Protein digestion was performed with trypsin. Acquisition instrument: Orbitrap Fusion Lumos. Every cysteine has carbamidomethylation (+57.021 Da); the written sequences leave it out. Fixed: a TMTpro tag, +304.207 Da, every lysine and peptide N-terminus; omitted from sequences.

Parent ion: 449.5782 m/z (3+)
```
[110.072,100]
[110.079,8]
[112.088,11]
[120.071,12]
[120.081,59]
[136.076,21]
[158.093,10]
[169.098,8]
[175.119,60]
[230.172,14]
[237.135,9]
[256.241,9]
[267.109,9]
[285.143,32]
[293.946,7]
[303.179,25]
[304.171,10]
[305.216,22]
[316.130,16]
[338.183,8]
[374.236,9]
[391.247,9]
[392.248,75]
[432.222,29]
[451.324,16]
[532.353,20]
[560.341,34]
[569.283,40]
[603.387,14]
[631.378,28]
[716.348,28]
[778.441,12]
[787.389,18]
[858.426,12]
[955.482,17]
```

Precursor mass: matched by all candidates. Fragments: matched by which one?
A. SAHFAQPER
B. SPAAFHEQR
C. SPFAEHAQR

Candidate B, SPAAFHEQR. Matched b and y fragment ions: 3 for A, 13 for B and 5 for C.

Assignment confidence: 0.99
Identified fragments:
| m/z | ion |
|---|---|
| 110.072 | Imm-H |
| 112.088 | Imm-R-NH3 |
| 120.081 | Imm-F |
| 158.093 | y1-NH3 |
| 169.098 | PA internal |
| 175.119 | y1 |
| 267.109 | HE internal |
| 285.143 | y4 2+ |
| 303.179 | y2 |
| 305.216 | tag ion |
| 392.248 | b1 |
| 432.222 | y3 |
| 560.341 | b3 |
| 569.283 | y4 |
| 631.378 | b4 |
| 716.348 | y5 |
| 778.441 | b5 |
| 787.389 | y6 |
| 858.426 | y7 |
| 955.482 | y8 |